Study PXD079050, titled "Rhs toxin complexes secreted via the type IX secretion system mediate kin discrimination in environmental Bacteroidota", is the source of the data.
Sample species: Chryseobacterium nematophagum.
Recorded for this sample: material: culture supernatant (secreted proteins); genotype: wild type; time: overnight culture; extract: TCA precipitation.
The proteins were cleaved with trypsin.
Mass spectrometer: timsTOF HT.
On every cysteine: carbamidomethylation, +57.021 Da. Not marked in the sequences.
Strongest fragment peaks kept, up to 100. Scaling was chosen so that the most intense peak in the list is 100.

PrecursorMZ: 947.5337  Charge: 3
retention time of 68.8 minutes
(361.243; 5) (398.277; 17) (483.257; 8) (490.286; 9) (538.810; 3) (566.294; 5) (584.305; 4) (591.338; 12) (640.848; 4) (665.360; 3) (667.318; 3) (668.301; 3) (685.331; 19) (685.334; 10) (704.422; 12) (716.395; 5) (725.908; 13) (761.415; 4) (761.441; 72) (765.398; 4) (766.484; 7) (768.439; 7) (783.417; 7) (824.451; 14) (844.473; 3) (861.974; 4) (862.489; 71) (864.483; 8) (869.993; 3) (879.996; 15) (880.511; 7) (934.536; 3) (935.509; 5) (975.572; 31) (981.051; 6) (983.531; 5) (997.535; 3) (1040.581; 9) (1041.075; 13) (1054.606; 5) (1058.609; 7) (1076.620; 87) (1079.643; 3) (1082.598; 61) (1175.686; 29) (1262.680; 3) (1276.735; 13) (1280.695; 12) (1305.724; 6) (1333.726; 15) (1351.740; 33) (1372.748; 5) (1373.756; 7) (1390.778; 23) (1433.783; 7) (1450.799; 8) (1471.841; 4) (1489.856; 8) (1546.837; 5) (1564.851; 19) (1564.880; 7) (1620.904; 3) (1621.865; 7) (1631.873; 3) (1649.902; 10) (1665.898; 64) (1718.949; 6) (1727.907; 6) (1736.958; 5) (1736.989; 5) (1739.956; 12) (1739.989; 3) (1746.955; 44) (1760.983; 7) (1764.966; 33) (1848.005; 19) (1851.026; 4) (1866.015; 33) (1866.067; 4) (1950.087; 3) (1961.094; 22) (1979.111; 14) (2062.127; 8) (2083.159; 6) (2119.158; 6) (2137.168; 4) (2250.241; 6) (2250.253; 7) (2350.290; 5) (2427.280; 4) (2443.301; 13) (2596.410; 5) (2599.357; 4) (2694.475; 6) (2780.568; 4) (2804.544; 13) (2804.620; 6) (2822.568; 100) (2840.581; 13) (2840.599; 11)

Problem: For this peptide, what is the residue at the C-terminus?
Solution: Residue: lysine (K).

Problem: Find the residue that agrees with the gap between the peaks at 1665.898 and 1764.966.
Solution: Peak-to-peak difference 99.068; matches valine (V), residue mass 99.068.

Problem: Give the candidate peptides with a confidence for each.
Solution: KVGIPSWTNVPTAVNTVTLTGLTELTK
Conf.: 0.99
Alternative assignments: n/a

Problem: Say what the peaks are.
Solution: 361.243: y3, 490.286: y4, 591.338: y5, 704.422: y6, 761.441: y7, 862.489: y8, 975.572: y9, 1076.620: y10, 538.810: y10 2+, 1175.686: y11, 1276.735: y12, 1390.778: y13, 1489.856: y14, 879.996: y17 2+, 2443.301: y23, 398.277: b4, 768.439: b7, 983.531: b9, 1082.598: b10, 1280.695: b12, 640.848: b12 2+, 1351.740: b13, 1450.799: b14, 725.908: b14 2+, 1564.851: b15, 1665.898: b16, 1764.966: b17, 1866.015: b18, 1979.111: b19, 1040.581: b20 2+, 2137.168: b21, 2250.253: b22, 2694.475: b26, 844.473: y8-H2O, 1058.609: y10-H2O, 1373.756: y13-NH3, 1471.841: y14-H2O, 2596.410: y25-NH3, 1262.680: b12-H2O, 1333.726: b13-H2O, 1433.783: b14-NH3, 1546.837: b15-H2O, 824.451: b16-H2O 2+, 1746.955: b17-H2O, 1848.005: b18-H2O, 1961.094: b19-H2O, 981.051: b19-H2O 2+, 2062.127: b20-H2O, 2119.158: b21-H2O, 1054.606: a10, 2840.581: precursor, 483.257: int(PTAVN), 584.305: int(PTAVNT), 685.331: int(PSWTNV), 1041.075: b20 2+ iso1

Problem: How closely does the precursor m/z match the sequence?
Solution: The m/z should be 947.5304 in theory, so the error is +3.4 ppm.

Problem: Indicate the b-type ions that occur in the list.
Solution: b4, b7, b9, b10, b12, b13, b14, b15, b16, b17, b18, b19, b20, b21, b22 and b26.

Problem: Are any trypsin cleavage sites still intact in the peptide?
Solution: Count: 1. Location: after K1.